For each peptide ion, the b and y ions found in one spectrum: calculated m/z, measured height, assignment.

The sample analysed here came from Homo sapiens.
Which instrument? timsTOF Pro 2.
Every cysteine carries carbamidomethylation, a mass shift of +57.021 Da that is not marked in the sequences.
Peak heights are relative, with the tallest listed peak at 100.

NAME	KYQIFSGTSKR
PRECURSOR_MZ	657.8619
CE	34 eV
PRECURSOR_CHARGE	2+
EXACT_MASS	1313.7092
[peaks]
390.246 (38) "y3+", 420.224 (100) "b3+", 548.315 (34) "y5+", 635.347 (16) "y6+", 767.409 (59) "b6+", 782.416 (71) "y7+", 895.500 (57) "y8+", 1023.558 (15) "y9+",
1140.605 (56) "b10+"

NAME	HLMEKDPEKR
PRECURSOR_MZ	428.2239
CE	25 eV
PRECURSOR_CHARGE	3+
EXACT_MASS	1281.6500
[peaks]
251.150 (17) "b2+", 265.158 (39) "y4++", 303.214 (9) "y2+", 377.681 (47) "b6++", 382.191 (11) "b3+", 432.257 (46) "y3+", 451.241 (61) "y7++", 511.233 (46) "b4+",
516.761 (25) "y8++", 529.309 (100) "y4+", 554.776 (19) "b9++", 573.303 (31) "y9++", 639.328 (31) "b5+", 644.336 (32) "y5+", 754.355 (8) "b6+", 772.431 (17) "y6+",
1032.514 (21) "y8+"

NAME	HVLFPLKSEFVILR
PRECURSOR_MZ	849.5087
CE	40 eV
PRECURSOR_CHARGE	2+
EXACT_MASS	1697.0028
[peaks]
237.135 (100) "b2+", 288.203 (43) "y2+", 350.219 (28) "b3+", 401.287 (19) "y3+", 497.287 (45) "b4+", 500.355 (28) "y4+", 594.340 (39) "b5+", 707.424 (18) "b6+",
863.499 (49) "y7+", 991.594 (42) "y8+", 1051.594 (28) "b9+", 1201.730 (69) "y10+", 1297.730 (8) "b11+", 1348.799 (61) "y11+", 1461.883 (8) "y12+"

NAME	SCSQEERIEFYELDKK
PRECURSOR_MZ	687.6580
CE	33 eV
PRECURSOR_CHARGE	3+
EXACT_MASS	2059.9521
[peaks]
439.177 (80) "b7++", 471.750 (78) "y7++", 503.319 (16) "y4+", 560.240 (39) "b9++", 632.361 (78) "y5+", 670.864 (62) "y10++", 863.936 (38) "y13++", 907.452 (95) "y14++",
942.493 (62) "y7+", 1119.474 (100) "b9+"

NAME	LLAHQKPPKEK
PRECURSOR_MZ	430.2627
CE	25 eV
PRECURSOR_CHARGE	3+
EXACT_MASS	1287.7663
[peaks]
227.175 (34) "b2+", 276.155 (17) "y2+", 404.250 (35) "y3+", 435.271 (9) "b4+", 496.288 (43) "y8++", 501.303 (11) "y4+", 531.806 (41) "y9++", 563.330 (20) "b5+",
588.348 (41) "y10++", 598.356 (100) "y5+", 691.425 (21) "b6+", 726.451 (18) "y6+", 854.509 (8) "y7+"